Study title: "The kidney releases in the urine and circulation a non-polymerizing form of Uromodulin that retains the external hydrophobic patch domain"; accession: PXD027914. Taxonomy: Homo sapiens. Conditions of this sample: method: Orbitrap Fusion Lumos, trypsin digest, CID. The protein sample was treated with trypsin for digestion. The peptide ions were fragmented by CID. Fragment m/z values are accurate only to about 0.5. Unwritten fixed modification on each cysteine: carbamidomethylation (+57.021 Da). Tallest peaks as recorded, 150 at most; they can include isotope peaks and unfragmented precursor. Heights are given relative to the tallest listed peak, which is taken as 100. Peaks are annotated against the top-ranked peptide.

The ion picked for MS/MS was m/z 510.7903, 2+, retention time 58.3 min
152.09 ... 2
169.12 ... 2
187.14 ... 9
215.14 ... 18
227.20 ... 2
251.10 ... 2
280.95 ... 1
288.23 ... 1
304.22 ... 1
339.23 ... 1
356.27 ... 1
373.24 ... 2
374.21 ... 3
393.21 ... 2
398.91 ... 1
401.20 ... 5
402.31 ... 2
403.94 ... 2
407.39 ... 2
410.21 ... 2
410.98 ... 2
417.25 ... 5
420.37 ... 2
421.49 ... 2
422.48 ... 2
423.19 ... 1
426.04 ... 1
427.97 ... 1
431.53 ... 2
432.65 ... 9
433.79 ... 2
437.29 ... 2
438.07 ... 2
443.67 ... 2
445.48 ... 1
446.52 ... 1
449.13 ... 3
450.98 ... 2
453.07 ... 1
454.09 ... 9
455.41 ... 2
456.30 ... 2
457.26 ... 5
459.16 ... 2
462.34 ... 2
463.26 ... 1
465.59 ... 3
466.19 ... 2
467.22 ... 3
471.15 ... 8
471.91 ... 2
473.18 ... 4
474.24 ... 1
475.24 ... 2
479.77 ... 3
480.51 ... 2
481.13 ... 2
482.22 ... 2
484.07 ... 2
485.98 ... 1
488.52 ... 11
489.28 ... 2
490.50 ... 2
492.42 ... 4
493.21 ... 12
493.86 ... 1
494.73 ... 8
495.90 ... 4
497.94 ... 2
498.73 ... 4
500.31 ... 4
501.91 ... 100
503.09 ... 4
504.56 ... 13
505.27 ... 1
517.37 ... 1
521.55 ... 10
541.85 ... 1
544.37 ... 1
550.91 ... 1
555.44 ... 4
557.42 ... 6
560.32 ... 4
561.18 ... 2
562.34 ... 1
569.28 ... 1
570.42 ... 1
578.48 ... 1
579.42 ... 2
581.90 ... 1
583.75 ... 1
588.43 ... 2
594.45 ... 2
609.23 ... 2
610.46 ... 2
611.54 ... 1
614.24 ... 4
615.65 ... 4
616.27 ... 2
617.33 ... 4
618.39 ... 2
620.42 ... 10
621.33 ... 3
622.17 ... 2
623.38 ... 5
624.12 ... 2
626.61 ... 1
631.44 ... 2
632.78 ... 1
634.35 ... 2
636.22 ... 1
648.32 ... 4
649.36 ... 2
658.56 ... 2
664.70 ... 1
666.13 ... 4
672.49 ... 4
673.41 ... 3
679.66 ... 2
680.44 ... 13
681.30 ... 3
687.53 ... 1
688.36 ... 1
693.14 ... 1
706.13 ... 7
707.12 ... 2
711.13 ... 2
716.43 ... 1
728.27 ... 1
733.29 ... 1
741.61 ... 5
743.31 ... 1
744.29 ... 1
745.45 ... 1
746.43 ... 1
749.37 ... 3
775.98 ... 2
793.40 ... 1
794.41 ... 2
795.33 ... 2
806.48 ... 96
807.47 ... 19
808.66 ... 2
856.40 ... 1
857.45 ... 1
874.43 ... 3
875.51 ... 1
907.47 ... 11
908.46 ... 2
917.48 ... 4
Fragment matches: 187.14 a(2), 215.14 b(2), 401.20 b(4), 402.31 b(4) isotope, 454.09 y(8)++, 500.31 b(5), 501.91 precursor-H2O++, 614.24 b(6), 620.42 y(5), 621.33 y(5) isotope, 749.37 y(6), 806.48 y(7), 807.47 y(7) isotope, 874.43 b(8), 875.51 b(8) isotope, 907.47 y(8), 908.46 y(8) isotope
Match: LTGEVNFLK
Estimated confidence: near certain
Mods: none; Molecular formula: C47H77N11O14; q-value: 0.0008; From protein: Keratin, type II cytoskeletal 1b (KRT77, Q7Z794); Species: Homo sapiens; Specificity: one end was not made by the enzyme; Residues whose order the peaks leave open: F7-L8